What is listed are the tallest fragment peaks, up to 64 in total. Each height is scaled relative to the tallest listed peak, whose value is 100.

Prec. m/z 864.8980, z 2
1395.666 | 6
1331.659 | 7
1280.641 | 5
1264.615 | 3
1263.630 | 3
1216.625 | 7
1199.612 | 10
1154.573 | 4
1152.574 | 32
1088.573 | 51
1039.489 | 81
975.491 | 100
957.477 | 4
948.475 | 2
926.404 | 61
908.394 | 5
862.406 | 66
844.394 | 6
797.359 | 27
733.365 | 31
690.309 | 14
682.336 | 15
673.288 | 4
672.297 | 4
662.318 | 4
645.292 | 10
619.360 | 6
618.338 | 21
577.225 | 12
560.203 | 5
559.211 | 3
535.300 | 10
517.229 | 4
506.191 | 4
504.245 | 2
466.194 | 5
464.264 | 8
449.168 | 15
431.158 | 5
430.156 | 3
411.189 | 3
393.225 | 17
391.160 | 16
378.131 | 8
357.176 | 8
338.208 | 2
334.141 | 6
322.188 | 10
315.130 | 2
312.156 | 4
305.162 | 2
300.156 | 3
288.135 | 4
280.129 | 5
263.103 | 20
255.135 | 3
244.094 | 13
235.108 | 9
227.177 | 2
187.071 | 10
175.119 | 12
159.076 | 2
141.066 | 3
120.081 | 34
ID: ADFDQLLEDM(ox)AAAFR 0.99
Mods: oxidation on M10
Monoisotopic mass: 1727.7825 Da
Mass error: -0.6 ppm
Bonds covered: 13 of 14
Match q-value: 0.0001
Residues the ladder does not order: A1-D2
Ions assigned: y1 at 175.12; y2 at 322.19; y3 at 393.23; y4 at 464.26; y5 at 535.30; y6 at 682.34; y7 at 797.36; y8 at 926.40; y9 at 1039.49; y10 at 1152.57; y11 at 1280.64; y12 at 1395.67; b2 at 187.07; b3 at 334.14; b4 at 449.17; b5 at 577.23; b6 at 690.31; y2-NH3 at 305.16; y6-CH4SO at 618.34; y7-CH4SO at 733.37; y8-CH4SO at 862.41; y8-H2O at 908.39; y9-CH4SO at 975.49; y10-CH4SO at 1088.57; y12-CH4SO at 1331.66; b4-H2O at 431.16; b5-H2O at 559.21; b5-NH3 at 560.20; b6-H2O at 672.30; b6-NH3 at 673.29; a2 at 159.08; a6 at 662.32; internal LL at 227.18; internal DF-CO at 235.11; internal DQ at 244.09; internal DF at 263.10; internal DQL at 357.18; internal DFD at 378.13; internal FDQ at 391.16; internal FDQL at 504.25; internal DFDQ at 506.19; imm. F at 120.08

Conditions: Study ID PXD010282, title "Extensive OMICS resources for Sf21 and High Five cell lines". Species in the dataset: Spodoptera frugiperda and Trichoplusia ni. Experimental condition: strain: High Five; material: cells; extract: tryptic peptides, high pH reversed-phase prefractionated; method: MaxQuant Andromeda peak list, HCD FTMS. Proteins were proteolysed with trypsin. The peak lists were processed by MaxQuant, which moves fragments of known charge to their 1+ m/z.